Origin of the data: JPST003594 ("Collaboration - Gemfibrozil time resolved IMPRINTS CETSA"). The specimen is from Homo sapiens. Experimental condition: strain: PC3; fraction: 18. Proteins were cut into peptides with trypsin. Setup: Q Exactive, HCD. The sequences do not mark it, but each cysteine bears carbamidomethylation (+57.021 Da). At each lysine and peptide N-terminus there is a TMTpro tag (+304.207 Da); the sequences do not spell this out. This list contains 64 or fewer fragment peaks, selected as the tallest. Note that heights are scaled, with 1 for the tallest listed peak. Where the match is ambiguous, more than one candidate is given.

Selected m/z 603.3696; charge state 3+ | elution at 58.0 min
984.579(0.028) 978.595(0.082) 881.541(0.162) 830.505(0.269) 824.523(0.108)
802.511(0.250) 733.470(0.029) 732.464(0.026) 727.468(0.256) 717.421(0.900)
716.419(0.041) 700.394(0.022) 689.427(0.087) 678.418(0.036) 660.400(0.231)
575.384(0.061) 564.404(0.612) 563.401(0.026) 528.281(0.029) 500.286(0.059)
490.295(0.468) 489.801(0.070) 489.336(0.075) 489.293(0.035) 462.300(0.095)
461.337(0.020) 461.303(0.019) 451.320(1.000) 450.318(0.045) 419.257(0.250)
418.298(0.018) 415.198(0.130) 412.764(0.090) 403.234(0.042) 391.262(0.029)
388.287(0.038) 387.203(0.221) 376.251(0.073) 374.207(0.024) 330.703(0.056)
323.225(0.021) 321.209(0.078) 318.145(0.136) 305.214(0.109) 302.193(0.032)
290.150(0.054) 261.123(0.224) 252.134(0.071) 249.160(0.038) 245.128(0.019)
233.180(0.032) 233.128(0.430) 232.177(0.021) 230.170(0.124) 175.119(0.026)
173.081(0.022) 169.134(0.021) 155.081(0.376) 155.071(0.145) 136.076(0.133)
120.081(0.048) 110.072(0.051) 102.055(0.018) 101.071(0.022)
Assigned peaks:
mz,ion
451.320,y1 +K
564.404,y2 +I
727.468,y3 +Y
824.523,y4 +P
412.764,y4++
881.541,y5 +G
978.595,y6 +P
489.801,y6++
419.257,b1 +N
490.295,b2 +A
660.400,b4 +LG
717.421,b5 +G
830.505,b6 +L
984.579,b8 +PG
700.394,b5-NH3
391.262,a1
462.300,a2
575.384,a3
689.427,a5
802.511,a6
155.081,internal-PG
233.128,internal-PY-CO
252.134,internal-PGP
261.123,internal-PY
318.145,internal-GPY
374.207,internal-PYI
415.198,internal-PGPY
528.281,internal-PGPYI
136.076,Imm-Y
305.214,tag ion
Putative peptide: NALGGLPGPYIK (near certain)
Formula: C72[13C]14H140N16[15N]4O21; Theoretical neutral mass: 1807.0853 Da; Precursor mass error: +0.9 ppm; Bond coverage: 10 of 11; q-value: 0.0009; Order not fixed by the main ion series: L3-G4